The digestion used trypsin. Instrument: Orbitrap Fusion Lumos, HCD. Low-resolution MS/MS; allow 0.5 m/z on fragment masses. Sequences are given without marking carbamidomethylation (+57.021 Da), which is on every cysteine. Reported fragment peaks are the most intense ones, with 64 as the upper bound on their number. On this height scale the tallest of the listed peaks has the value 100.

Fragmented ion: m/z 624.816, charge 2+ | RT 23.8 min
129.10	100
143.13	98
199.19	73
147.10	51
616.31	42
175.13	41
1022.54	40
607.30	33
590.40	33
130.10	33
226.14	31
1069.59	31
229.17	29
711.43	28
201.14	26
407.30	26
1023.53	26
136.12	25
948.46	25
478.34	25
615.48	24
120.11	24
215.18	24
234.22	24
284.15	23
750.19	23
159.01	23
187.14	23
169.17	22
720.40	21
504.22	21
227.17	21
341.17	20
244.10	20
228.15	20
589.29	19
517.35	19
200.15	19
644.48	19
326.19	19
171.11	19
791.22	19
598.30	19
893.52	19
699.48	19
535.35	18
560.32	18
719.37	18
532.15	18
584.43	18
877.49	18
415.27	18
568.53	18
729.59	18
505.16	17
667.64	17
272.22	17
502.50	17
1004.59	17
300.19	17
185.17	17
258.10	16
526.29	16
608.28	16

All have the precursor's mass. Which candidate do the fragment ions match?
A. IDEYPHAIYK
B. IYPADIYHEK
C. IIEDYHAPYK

IIEDYHAPYK (C).

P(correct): 99%
What each peak is:
| m/z | ion |
|---|---|
| 147.10 | y1 |
| 407.30 | y3 |
| 478.34 | y4 |
| 615.48 | y5 |
| 893.52 | y7 |
| 1022.54 | y8 |
| 568.53 | y9++ |
| 129.10 | y1-H2O |
| 199.19 | a2 |
| 136.12 | imm(Y) |
| 1023.53 | y8 iso1 |